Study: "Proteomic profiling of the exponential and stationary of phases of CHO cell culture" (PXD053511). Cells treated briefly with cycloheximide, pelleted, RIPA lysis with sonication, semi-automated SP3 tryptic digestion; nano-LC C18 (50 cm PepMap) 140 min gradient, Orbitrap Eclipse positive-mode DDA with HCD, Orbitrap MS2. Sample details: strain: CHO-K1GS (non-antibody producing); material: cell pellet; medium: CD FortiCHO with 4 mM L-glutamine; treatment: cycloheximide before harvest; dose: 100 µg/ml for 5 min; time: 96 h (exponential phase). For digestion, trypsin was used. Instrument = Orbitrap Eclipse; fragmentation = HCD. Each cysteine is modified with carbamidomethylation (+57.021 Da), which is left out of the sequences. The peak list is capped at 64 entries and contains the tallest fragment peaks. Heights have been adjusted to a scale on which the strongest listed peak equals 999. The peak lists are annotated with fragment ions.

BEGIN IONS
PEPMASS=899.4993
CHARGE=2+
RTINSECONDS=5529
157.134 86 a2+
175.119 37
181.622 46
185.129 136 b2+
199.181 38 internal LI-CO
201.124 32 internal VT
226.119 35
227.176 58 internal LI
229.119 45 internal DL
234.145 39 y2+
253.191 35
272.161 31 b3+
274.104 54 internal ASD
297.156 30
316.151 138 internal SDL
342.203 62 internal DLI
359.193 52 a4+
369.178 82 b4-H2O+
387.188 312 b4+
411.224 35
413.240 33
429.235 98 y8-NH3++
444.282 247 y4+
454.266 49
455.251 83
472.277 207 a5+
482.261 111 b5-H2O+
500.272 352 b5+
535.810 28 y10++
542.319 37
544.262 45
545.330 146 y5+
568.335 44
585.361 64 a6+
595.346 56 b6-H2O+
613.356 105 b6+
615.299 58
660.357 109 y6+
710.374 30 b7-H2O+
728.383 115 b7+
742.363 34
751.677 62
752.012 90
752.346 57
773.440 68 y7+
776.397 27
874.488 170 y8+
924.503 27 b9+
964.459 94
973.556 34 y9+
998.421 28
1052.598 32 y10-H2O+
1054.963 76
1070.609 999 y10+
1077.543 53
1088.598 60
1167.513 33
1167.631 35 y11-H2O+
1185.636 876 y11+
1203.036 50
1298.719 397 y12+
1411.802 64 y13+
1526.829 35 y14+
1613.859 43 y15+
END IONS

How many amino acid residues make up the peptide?
A total of 17 residues.

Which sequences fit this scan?
LASDLIDPVTLDTPLSK, secure

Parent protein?
Telomere-associated protein RIF1 (Rif1, A0A9J7G6T6), residues 2357 to 2373; the same sequence is also encoded elsewhere (other genes: 2).